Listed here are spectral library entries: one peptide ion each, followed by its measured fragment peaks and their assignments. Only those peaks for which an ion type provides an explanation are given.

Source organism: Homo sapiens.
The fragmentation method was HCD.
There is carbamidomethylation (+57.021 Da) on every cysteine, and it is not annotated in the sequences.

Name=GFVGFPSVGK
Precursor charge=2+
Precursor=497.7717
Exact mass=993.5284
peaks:
70.066: 11 <immonium P>, 72.081: 87 <immonium V>
84.081: 3 <immonium K-NH3>, 120.081: 57 <immonium F>
129.103: 7 <y1-H2O>, 130.086: 2 <y1-NH3>
147.113: 4 <y1>, 157.097: 5 <VG internal>
167.081: 3 <PS-H2O internal>, 177.102: 100 <a2>
185.092: 5 <PS internal>, 186.124: 3 <y2-H2O>
204.134: 13 <y2>, 205.097: 65 <b2>
266.150: 7 <PSV-H2O internal>, 284.162: 4 <PSV internal>
303.203: 10 <y3>, 304.166: 9 <b3>
317.682: 4 <y6^2>, 333.191: 2 <a4>
341.182: 3 <PSVG internal>, 361.187: 3 <b4>
390.234: 5 <y4>, 460.252: 2 <y9-H2O^2>
469.279: 5 <y5-H2O>, 487.288: 64 <y5>
616.347: 2 <y6-H2O>, 634.356: 13 <y6>
691.377: 59 <y7>, 790.446: 21 <y8>
END
Match confidence: 99%